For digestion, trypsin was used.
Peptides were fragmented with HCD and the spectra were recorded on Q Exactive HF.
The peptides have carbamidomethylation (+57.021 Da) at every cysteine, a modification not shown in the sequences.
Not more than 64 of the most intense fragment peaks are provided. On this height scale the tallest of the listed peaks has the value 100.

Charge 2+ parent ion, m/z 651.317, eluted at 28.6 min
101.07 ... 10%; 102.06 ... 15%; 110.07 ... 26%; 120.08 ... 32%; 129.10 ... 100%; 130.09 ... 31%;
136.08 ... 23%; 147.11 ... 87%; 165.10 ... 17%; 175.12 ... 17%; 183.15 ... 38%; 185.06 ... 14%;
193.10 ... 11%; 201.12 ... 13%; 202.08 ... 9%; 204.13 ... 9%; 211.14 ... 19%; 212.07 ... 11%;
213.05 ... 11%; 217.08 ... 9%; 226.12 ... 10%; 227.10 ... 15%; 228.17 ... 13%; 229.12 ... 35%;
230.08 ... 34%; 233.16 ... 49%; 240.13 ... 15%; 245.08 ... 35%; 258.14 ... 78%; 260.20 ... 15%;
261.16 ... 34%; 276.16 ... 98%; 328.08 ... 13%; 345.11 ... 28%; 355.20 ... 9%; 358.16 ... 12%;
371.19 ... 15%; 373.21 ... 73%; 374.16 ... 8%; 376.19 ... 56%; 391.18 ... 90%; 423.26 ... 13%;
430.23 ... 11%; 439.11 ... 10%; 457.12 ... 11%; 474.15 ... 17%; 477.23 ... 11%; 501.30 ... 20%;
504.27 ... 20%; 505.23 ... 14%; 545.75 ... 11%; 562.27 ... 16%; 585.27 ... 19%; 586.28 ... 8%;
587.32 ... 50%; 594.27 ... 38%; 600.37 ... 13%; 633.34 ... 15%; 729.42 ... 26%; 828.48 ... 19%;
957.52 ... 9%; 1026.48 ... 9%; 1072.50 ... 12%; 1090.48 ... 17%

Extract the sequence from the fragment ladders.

The precursor at m/z 651.317, charge 2+, has a neutral mass of 1300.619 Da.

With water plus a proton (19.018) as the starting point, the y ladder from the C-terminus reads:
y1 147.11: +128.09 = K
y2 276.16: +129.05 = E
y3 373.21: +97.05 = P
y4 501.30: +128.09 = K
y5 600.37: +99.07 = V
y6 729.42: +129.05 = E
y7 828.48: +99.06 = V
y8 957.52: +129.04 = E
Remaining mass between the last y ion and MH+: 344.11 = a gap (residues unknown)

b fragments, read from the N-terminus, starting with one proton (1.007):
b2 230.08: +229.07 = a gap that could be D + N
b3 345.11: +115.03 = D
b4 474.15: +129.04 = E
b(n) 1026.48: +552.33 = a gap (residues unknown)
Beyond the last b ion, up to the whole peptide (MH+, less water): 257.14 = a gap that could be A + W, or E + K, or R + T

So far the sequence reads [gap 229.07]DEVEVKPEK, with masses in place of the unread parts.

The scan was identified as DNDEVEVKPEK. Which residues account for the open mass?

The gap of 229.07 is DN, calculated 229.070.
Calculated mass 1300.615 Da; observed 1300.619 Da.

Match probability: 99%
Identified fragments:
102.06,imm(E)
129.10,y1-H2O
130.09,y1-NH3
147.11,y1
202.08,a2
212.07,b2-H2O
213.05,b2-NH3
230.08,b2
258.14,y2-H2O
276.16,y2
328.08,b3-NH3
345.11,b3
355.20,y3-H2O
358.16,internal EVE
373.21,y3
457.12,b4-NH3
474.15,b4
501.30,y4
505.23,b9-NH3++
600.37,y5
729.42,y6
828.48,y7
957.52,y8
1026.48,b9